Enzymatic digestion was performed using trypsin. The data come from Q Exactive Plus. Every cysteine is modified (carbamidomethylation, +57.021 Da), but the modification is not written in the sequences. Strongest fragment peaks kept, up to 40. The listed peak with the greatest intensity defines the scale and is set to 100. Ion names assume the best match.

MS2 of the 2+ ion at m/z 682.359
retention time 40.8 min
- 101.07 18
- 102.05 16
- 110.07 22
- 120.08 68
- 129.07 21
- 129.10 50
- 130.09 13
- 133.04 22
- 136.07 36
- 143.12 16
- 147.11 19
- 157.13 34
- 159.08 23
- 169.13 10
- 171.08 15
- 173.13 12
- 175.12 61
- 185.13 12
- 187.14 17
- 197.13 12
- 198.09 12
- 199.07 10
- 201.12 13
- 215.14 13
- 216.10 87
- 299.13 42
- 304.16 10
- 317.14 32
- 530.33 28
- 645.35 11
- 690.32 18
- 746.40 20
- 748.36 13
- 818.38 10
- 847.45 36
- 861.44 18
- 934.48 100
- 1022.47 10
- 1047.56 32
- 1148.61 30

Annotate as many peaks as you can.
| m/z | ion |
|---|---|
| 175.12 | y1 +R |
| 304.16 | y2 +E |
| 530.33 | y4 +LI |
| 645.35 | y5 +D |
| 746.40 | y6 +T |
| 847.45 | y7 +T |
| 934.48 | y8 +S |
| 1047.56 | y9 +L |
| 1148.61 | y10 +T |
| 216.10 | b2 +TN |
| 317.14 | b3 +T |
| 198.09 | b2-H2O |
| 199.07 | b2-NH3 |
| 299.13 | b3-H2O |
| 173.13 | internal-LS-CO |
| 187.14 | internal-TL-CO |
| 197.13 | internal-TL-H2O |
| 201.12 | internal-LS |
| 215.14 | internal-TL |
| 102.05 | immonium E |

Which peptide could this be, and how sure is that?
TNTLSTTDLIER
Estimated probability: 99%

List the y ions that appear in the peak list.
y1, y2, y4, y5, y6, y7, y8, y9 and y10.